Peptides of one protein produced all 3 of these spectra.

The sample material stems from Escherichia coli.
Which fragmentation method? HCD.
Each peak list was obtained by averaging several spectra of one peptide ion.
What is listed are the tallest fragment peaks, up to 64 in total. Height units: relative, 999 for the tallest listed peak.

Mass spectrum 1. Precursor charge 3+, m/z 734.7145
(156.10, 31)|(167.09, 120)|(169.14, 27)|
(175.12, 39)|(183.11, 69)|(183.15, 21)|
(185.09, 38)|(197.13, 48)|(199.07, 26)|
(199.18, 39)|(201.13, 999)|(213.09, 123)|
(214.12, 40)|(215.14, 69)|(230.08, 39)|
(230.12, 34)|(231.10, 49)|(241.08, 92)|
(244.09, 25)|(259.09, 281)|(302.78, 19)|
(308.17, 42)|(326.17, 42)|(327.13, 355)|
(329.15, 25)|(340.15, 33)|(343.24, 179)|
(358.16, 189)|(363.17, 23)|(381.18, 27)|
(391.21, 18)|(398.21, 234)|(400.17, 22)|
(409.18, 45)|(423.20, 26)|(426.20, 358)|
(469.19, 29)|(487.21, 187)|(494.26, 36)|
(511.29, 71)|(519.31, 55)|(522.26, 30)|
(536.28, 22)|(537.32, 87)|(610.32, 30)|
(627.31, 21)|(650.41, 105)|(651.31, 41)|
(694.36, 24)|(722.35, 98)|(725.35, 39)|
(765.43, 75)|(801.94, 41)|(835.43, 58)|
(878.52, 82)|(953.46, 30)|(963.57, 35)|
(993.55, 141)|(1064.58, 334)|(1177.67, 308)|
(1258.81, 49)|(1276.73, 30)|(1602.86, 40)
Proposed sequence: DLEEIPDNVIADLDIH(+57.02)PVK [99%]
Annotated peaks:
PV-CO internal: 169.14
PD-CO internal: 185.09
PV internal: 197.13
a2+: 201.13
PD internal: 213.09
NV internal: 214.12
DN internal: 230.08
EE-CO internal: 231.10
EE-H2O internal: 241.08
EE internal: 259.09
IH(+57.02) internal: 308.17
IPD internal: 326.17
PDN internal: 327.13
DNV internal: 329.15
b3-H2O+: 340.15
y3+: 343.24
b3+: 358.16
H(+57.02)PV internal: 391.21
DIH(+57.02) internal: 423.20
PDNV internal: 426.20
b4-H2O+: 469.19
b4+: 487.21
y4-H2O+: 519.31
LDIH(+57.02) internal: 536.28
y4+: 537.32
PDNVIA internal: 610.32
y5+: 650.41
y6+: 765.43
y14++: 801.94
y7+: 878.52
y8+: 993.55
y9+: 1064.58
y10+: 1177.67
y11+: 1276.73
y14+: 1602.86

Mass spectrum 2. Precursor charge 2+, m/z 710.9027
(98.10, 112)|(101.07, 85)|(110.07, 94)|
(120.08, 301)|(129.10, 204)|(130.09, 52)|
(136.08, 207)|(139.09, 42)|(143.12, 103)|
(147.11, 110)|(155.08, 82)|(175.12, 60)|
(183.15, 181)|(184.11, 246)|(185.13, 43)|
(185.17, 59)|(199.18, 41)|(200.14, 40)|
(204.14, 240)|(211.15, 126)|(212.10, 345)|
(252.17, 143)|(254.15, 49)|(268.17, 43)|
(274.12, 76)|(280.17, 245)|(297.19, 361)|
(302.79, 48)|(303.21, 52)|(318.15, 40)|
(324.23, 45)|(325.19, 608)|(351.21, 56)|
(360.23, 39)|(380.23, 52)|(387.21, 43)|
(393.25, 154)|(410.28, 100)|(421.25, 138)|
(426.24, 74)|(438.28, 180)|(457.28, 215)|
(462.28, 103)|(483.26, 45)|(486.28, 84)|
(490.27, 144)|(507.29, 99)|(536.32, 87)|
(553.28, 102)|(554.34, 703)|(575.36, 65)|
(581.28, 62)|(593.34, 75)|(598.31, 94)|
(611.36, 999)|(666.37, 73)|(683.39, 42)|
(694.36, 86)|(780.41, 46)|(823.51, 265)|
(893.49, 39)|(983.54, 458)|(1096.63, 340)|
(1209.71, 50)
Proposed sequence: (+57.02)-GPILC(+57.02)LVGPPGVGK [99%]
Annotated peaks:
y1-H2O+: 129.10
y1-NH3+: 130.09
y1+: 147.11
GP internal: 155.08
PI-CO internal: 183.15
a2+: 184.11
y2+: 204.14
PI internal: 211.15
b2+: 212.10
VGP internal: 254.15
LC(+57.02) internal: 274.12
a3+: 297.19
y3+: 303.21
PIL internal: 324.23
b3+: 325.19
VGPP internal: 351.21
y4+: 360.23
ILC(+57.02) internal: 387.21
a4+: 410.28
b4+: 438.28
y5+: 457.28
LC(+57.02)LV internal: 486.28
y6+: 554.34
b5+: 598.31
y7+: 611.36
y9+: 823.51
y10+: 983.54
y11+: 1096.63
y12+: 1209.71

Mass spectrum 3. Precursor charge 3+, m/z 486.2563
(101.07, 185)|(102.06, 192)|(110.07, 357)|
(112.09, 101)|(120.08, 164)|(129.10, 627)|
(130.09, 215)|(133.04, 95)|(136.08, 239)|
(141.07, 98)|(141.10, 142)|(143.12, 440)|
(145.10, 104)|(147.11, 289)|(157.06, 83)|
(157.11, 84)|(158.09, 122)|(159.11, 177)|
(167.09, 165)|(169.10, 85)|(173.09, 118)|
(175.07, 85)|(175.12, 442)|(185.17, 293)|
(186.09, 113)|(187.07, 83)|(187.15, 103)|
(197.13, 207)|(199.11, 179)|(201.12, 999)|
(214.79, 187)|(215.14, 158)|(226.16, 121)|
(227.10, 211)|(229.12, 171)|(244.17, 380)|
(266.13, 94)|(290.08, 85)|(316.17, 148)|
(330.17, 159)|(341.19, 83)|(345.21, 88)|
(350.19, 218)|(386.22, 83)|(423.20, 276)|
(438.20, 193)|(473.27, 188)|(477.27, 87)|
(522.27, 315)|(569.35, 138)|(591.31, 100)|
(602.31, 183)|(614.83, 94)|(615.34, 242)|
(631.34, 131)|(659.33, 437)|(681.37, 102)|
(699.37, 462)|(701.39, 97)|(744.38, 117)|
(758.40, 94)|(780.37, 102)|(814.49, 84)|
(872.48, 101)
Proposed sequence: DIH(+57.02)VHVPEGATPK [95%]
Annotated peaks:
imm E: 102.06
imm H: 110.07
y1-H2O+: 129.10
y1-NH3+: 130.09
AT-CO internal: 145.10
y1+: 147.11
AT internal: 173.09
EG internal: 187.07
VP internal: 197.13
TP internal: 199.11
a2+: 201.12
y2-H2O+: 226.16
PE internal: 227.10
b2+: 229.12
y2+: 244.17
b5++: 330.17
y7-H2O++: 341.19
y3+: 345.21
y7++: 350.19
b3+: 423.20
y5+: 473.27
b4+: 522.27
y6+: 602.31
y11++: 614.83
a5+: 631.34
b5+: 659.33
y7-H2O+: 681.37
y7+: 699.37
b6+: 758.40

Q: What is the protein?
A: Lon protease (lon, P0A9M0).

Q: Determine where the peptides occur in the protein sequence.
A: GPILCLVGPPGVGK (349-362), DIHVHVPEGATPK (663-675), DLEEIPDNVIADLDIHPVK (743-761).

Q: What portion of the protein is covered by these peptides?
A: The protein has 784 residues and they cover 46 of them (6%).